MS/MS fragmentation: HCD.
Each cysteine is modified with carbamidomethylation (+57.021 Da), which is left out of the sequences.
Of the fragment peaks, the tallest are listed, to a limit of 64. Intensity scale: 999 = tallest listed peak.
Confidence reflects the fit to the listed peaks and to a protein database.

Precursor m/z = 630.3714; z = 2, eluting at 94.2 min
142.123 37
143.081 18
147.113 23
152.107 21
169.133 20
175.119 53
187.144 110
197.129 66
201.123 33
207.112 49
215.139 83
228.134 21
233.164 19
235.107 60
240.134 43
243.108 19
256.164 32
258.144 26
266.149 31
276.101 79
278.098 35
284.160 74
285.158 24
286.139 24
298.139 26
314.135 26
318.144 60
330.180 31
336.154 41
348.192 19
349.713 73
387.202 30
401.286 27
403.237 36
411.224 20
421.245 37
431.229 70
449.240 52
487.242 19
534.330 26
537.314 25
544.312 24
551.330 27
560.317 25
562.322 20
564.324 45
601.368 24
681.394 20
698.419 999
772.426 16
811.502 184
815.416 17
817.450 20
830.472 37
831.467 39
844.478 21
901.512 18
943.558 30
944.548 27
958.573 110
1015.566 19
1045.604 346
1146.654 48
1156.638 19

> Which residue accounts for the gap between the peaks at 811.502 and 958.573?
gap=147.071; residue=phenylalanine (F); residue mass=147.068

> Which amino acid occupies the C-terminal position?
R, arginine.

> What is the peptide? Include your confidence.
LTSFLPAQ[+0.9840]LLR
Confidence: 99%

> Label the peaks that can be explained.
- 175.119: y1
- 401.286: y3
- 601.368: y5
- 698.419: y6
- 349.713: y6(2+)
- 811.502: y7
- 958.573: y8
- 1045.604: y9
- 1146.654: y10
- 215.139: b2
- 449.240: b4
- 562.322: b5
- 681.394: y6-17
- 197.129: b2-18
- 284.160: b3-18
- 431.229: b4-18
- 544.312: b5-18
- 187.144: a2
- 421.245: a4
- 534.330: a5
- 207.112: internal SF-28
- 235.107: internal SF
- 298.139: internal PAQ[+0.9840]
- 318.144: internal TSF-18
- 330.180: internal SFL-18
- 336.154: internal TSF
- 348.192: internal SFL
- 411.224: internal LPAQ[+0.9840]

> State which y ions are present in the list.
y1, y3, y5, y6, y7, y8, y9 and y10.